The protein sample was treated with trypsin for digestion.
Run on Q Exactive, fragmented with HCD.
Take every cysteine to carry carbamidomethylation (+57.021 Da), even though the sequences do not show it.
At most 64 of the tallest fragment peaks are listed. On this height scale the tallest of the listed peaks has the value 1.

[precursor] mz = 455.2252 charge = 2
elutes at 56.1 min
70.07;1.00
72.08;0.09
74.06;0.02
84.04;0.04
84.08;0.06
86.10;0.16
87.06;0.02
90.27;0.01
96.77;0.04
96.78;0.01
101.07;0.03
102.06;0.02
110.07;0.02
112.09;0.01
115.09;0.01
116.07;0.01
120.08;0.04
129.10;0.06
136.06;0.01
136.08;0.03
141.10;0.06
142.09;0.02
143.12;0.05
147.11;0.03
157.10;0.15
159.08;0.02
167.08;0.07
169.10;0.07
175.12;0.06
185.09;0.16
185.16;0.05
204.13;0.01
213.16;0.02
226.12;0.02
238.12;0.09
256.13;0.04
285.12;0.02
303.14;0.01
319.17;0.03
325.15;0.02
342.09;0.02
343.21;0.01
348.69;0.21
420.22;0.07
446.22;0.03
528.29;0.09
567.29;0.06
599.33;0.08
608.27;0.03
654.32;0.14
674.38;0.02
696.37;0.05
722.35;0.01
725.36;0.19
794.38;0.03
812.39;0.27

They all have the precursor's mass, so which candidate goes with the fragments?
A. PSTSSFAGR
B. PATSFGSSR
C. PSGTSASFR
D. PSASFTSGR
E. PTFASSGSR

Choice D, PSASFTSGR. b and y ions matched in the spectrum: 4 for A, 3 for B, 5 for C, 9 for D and 3 for E.

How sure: 0.99
Ion assignments:
70.07: imm P
74.06: imm T
112.09: imm R-NH3
120.08: imm F
157.10: a2
159.08: int(SA)
167.08: b2-H2O
175.12: y1
185.09: b2
238.12: b3-H2O
256.13: b3
319.17: y3
325.15: b4-H2O
420.22: y4
446.22: prec-H2O²⁺
567.29: y5
654.32: y6
725.36: y7
794.38: y8-H2O
812.39: y8